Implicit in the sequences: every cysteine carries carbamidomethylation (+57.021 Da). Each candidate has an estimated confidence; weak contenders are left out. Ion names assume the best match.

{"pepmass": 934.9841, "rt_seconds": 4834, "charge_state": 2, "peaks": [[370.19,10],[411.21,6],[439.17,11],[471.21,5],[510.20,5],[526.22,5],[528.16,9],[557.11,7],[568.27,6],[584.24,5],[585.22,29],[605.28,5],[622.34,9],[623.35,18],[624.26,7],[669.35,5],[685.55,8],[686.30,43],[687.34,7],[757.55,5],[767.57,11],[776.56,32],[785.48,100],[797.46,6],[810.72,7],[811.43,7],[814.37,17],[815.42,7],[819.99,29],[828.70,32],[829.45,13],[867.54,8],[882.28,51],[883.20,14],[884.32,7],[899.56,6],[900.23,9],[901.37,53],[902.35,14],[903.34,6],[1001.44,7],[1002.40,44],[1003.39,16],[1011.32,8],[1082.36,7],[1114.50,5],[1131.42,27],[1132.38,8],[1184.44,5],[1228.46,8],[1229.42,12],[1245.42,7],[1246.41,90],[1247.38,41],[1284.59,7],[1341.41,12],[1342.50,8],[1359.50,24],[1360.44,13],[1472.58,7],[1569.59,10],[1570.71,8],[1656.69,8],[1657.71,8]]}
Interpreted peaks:
- 370.19: y3 +GQR[Label:13C(6)15N(4)]
- 471.21: y4 +T
- 528.16: y5 +G
- 585.22: y6 +G
- 686.30: y7 +T
- 814.37: y8 +Q
- 901.37: y9 +S
- 1002.40: y10 +T
- 1131.42: y11 +E
- 1246.41: y12 +D
- 1359.50: y13 +I
- 1472.58: y14 +L
- 1569.59: y15 +P
- 785.48: y15(2+)
- 1656.69: y16 +S
- 828.70: y16(2+)
- 623.35: b6
- 867.54: b8 +DE
- 1284.59: b12
- 568.27: y6-NH3
- 669.35: y7-NH3
- 1114.50: y11-NH3
- 1228.46: y12-H2O
- 1229.42: y12-NH3
- 776.56: y15-H2O(2+)
- 819.99: y16-H2O(2+)
- 605.28: b6-H2O
- 624.26: b6 M+1
- 687.34: y7 M+1
- 815.42: y8 M+1
- 902.35: y9 M+1
- 1003.39: y10 M+1
- 1132.38: y11 M+1
- 1247.38: y12 M+1
- 1360.44: y13 M+1
- 1570.71: y15 M+1
- 1657.71: y16 M+1
Sequence: IVSPLIDETSQTGGTGQR[Label:13C(6)15N(4)]
Probability correct: 0.99
Calculated monoisotopic mass: 1867.9515 Da
Explained intensity: 75%
Backbone bonds with an ion: 14 of 17
Source protein: Dual specificity calcium/calmodulin-dependent 3',5'-cyclic nucleotide phosphodiesterase 1C (PDE1C, Q14123)
Protein's organism: Homo sapiens
Observed mass: 1867.954 Da
Residues whose order the peaks leave open: I1-V2, G16-R18

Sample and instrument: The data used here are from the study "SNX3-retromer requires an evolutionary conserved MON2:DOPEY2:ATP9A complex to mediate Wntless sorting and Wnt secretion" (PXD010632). Sample organism: Homo sapiens. Conditions of this sample: strain: RPE-1; material: cell lysate; extract: GFP nanotrap immunoprecipitation; silac channels: GFP (light), GFP-SNX3 (medium), GFP-SNX12 (heavy). The protease here was trypsin. Mass spectrometer LTQ Orbitrap Velos, fragmentation CID. Fragment tolerance: 0.5 m/z.